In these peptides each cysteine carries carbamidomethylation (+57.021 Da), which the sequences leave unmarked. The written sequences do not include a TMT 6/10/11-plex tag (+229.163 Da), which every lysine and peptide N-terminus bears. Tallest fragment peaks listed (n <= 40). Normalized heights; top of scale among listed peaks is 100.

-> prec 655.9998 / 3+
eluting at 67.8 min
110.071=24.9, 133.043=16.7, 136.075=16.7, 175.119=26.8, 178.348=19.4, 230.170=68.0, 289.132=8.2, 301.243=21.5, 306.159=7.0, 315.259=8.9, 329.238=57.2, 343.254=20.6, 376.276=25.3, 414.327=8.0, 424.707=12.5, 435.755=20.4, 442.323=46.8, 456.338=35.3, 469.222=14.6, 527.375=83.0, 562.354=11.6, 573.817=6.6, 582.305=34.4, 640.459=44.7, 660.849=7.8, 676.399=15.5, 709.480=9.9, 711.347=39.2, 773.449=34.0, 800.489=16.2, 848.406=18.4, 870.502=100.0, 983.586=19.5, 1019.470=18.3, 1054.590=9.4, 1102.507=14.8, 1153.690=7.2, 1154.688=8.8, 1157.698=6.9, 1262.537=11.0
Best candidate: ILALCM[+15.9949]GNHELYMR
Probability correct: 0.99
Mods: oxidation on M6; Error: -3.1 ppm; Residues the ladder does not order: G7-N8
Interpreted peaks: 110.07 H immonium; 133.04 C(cam) immonium; 136.08 Y immonium; 175.12 y1; 230.17 whole tag; 289.13 y2-NH3; 306.16 y2; 315.26 a1; 343.25 b1; 424.71 y6 2+; 456.34 b2; 469.22 y3; 527.38 b3; 582.31 y4; 640.46 b4; 711.35 y5; 800.49 b5; 848.41 y6; 1019.47 y8; 1054.59 b8-CH4SO; 1102.51 y9-CH4SO; 1262.54 y10-CH4SO
Another precursor seems to contribute: VLPPNWK [z=2] - 376.28 y1; 442.32 b2; 562.35 y2; 676.40 y3; 773.45 y4; 870.50 y5; 983.59 y6

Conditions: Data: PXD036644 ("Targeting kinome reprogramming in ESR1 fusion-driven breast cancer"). The study's record names Homo sapiens and Mus musculus. Conditions of this sample: material: patient-derived xenograft tumor; clinical group: ER-positive breast cancer; fraction: 04. Protease: trypsin. The instrument in this experiment was LTQ Orbitrap; ions were fragmented by HCD.